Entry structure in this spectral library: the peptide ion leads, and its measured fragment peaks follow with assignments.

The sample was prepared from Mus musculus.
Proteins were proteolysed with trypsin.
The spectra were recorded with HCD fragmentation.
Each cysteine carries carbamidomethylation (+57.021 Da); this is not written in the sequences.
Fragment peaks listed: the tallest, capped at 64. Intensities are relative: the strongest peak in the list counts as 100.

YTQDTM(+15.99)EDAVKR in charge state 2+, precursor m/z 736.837
BEGIN PEAKS
pk 110.071 17
pk 129.102 16
pk 136.076 95 = imm(Y)
pk 175.119 74 = y1
pk 175.133 14
pk 192.102 59
pk 204.370 11
pk 216.832 71
pk 230.112 19 = internal TQ
pk 237.123 100 = a2
pk 244.093 22 = internal QD
pk 247.107 22 = b2-H2O
pk 265.117 49 = b2
pk 302.793 11
pk 303.213 30 = y2
pk 345.138 19 = internal TQD
pk 375.163 21 = b3-H2O
pk 414.950 10
pk 415.014 11
pk 473.317 44 = y4
pk 483.239 11 = y8^2+
pk 508.204 12 = b4
pk 508.861 11
pk 540.749 12 = y9^2+
pk 563.776 12
pk 564.267 38
pk 572.783 33 = y10-CH4SO^2+
pk 588.343 22 = y5
pk 595.783 53 = y10-H2O^2+
pk 596.270 72 = y10-NH3^2+
pk 597.263 12
pk 604.777 25 = y10^2+
pk 623.305 27 = y11-CH4SO^2+
pk 628.784 16
pk 655.306 47 = y11^2+
pk 683.301 12
pk 695.833 16
pk 703.366 15
pk 704.835 41 = parent-CH4SO^2+
pk 717.383 38 = y6
pk 719.323 36
pk 727.823 30 = parent-H2O^2+
pk 728.328 39 = parent-NH3^2+
pk 800.424 21 = y7-CH4SO
pk 864.419 27 = y7
pk 901.463 40 = y8-CH4SO
pk 914.425 14
pk 965.467 46 = y8
pk 1016.503 57 = y9-CH4SO
pk 1080.502 82 = y9
pk 1081.486 38
pk 1082.476 16
pk 1127.513 17
pk 1144.543 25
pk 1208.545 38 = y10
END PEAKS
Confidence: 0.99

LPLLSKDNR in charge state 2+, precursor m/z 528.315
BEGIN PEAKS
pk 74.061 9
pk 84.045 13
pk 84.081 36 = imm(K-NH3)
pk 86.097 100 = imm(L/I)
pk 101.071 9
pk 102.055 14
pk 102.092 11
pk 110.072 57
pk 120.081 63
pk 127.087 8
pk 129.102 79
pk 130.087 26
pk 133.061 10
pk 136.076 48
pk 141.102 7
pk 143.082 7
pk 143.118 11
pk 147.113 46
pk 169.133 9
pk 171.077 6
pk 173.129 13
pk 175.119 44 = y1
pk 183.149 46 = a2
pk 185.129 7
pk 187.107 7
pk 197.128 8
pk 199.181 9
pk 201.123 15
pk 202.107 8
pk 211.144 53 = b2
pk 216.348 18
pk 219.149 43
pk 223.156 34
pk 227.139 8
pk 229.118 16
pk 230.081 9
pk 233.096 9
pk 242.150 7
pk 244.094 12
pk 244.165 16
pk 245.151 14
pk 247.143 15
pk 251.150 21
pk 258.146 7
pk 272.169 7
pk 278.154 7
pk 285.180 15
pk 289.162 45 = y2
pk 324.227 25 = b3
pk 327.229 18
pk 366.705 7 = y6^2+
pk 423.244 9 = y7^2+
pk 446.237 7
pk 471.772 87 = y8^2+
pk 510.254 9
pk 519.252 10
pk 532.284 7 = y4
pk 550.258 30
pk 619.316 31 = y5
pk 649.326 9
pk 732.397 27 = y6
pk 804.421 11
pk 810.337 20
pk 845.474 14
END PEAKS
Confidence: 0.99

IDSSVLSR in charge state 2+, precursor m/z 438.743
BEGIN PEAKS
pk 69.071 4
pk 70.066 15
pk 72.081 21 = imm(V)
pk 74.061 4
pk 84.045 6
pk 84.081 17
pk 86.097 100 = imm(L/I)
pk 88.040 3 = imm(D)
pk 101.071 6
pk 102.055 6
pk 110.072 13
pk 112.087 3 = imm(R-NH3)
pk 113.071 2
pk 114.091 8
pk 115.087 3
pk 120.081 29
pk 126.055 3
pk 128.107 7
pk 129.102 23
pk 130.086 11
pk 136.076 21
pk 141.102 3
pk 143.118 8
pk 147.113 18
pk 155.081 4
pk 157.134 3
pk 158.093 2 = y1-NH3
pk 171.113 4
pk 173.128 22
pk 175.119 28 = y1
pk 178.087 3
pk 181.097 2
pk 183.112 8
pk 185.165 4 = internal VL-CO
pk 193.098 3
pk 197.128 4
pk 199.108 3
pk 199.180 7
pk 201.103 3
pk 201.123 21 = a2
pk 204.134 4
pk 213.160 3 = internal VL
pk 215.139 2
pk 216.834 11
pk 221.104 2
pk 227.175 3
pk 229.117 15 = b2
pk 233.165 5
pk 244.165 3
pk 245.126 2 = y2-NH3
pk 248.161 3
pk 260.195 3
pk 262.151 4 = y2
pk 263.105 6
pk 272.171 10
pk 288.202 2
pk 375.234 7 = y3
pk 474.299 5 = y4
pk 557.323 4
pk 561.335 4 = y5
pk 586.339 4
pk 614.346 3
pk 648.366 16 = y6
pk 763.395 8 = y7
END PEAKS
Confidence: 0.99